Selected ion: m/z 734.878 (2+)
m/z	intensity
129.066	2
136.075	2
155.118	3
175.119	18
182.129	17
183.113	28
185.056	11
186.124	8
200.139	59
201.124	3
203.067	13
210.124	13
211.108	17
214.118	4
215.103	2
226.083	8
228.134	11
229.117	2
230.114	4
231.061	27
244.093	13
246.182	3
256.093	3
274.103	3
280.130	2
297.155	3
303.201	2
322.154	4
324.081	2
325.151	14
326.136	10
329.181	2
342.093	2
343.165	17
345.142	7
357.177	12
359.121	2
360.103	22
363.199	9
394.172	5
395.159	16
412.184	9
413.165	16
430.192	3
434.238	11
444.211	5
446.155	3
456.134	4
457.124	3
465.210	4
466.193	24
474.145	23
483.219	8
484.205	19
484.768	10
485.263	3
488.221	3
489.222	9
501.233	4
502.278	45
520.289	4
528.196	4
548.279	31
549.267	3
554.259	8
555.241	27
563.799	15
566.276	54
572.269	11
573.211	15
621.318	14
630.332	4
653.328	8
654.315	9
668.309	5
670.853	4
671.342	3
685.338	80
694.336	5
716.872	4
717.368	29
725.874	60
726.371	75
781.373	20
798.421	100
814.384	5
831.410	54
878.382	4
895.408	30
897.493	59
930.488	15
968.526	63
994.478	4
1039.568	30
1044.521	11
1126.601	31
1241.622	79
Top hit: QVDSAAVLHNASTR
Chance of being right: 0.99
Not ruled out: none found
Modifications: none
Elemental formula: C60H101N21O22
Protein: Delta-1-pyrroline-5-carboxylate synthase (LOC101244293, A0A3Q7GTM3)
Residues: 642-655
Precursor neutral mass: 1467.741 Da
Order not fixed by the main ion series: S12-T13
Assignments:
  175.119 y1
  185.056 int. DS-H2O
  200.139 a2
  203.067 int. DS
  210.124 b2-H2O
  211.108 b2-NH3
  215.103 int. VD
  228.134 b2
  230.114 int. SAA
  256.093 int. DSA-H2O
  274.103 int. DSA
  325.151 b3-H2O
  326.136 b3-NH3
  329.181 int. SAAV
  343.165 b3
  345.142 int. DSAA
  363.199 y3
  412.184 b4-H2O
  413.165 b4-NH3
  430.192 b4
  434.238 y4
  483.219 b5-H2O
  484.205 b5-NH3
  484.768 y9++
  501.233 b5
  520.289 y10++
  548.279 y5
  554.259 b6-H2O
  555.241 b6-NH3
  563.799 y11++
  572.269 b6
  621.318 y12++
  653.328 b7-H2O
  654.315 b7-NH3
  668.309 y6-NH3
  670.853 y13++
  671.342 b7
  685.338 y6
  725.874 parent-H2O++
  726.371 parent-NH3++
  798.421 y7
  897.493 y8
  968.526 y9
  1039.568 y10
  1126.601 y11
  1241.622 y12
Probable co-eluting peptide: DDENVNSQPFM[Oxidation]R/2 at m/z 734.31, with b2 231.061, y2 322.154, b3 360.103, b4 474.145, y4 566.276, y5 694.336, y6 781.373, y7 895.408, y8 994.478

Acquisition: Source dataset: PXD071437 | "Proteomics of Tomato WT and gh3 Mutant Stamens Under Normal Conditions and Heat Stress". The sample was taken from Solanum lycopersicum. Sample details: strain: Micro-Tom; material: stamens from 10 mm floral buds. Digestion protease: trypsin. Acquisition instrument: Q Exactive.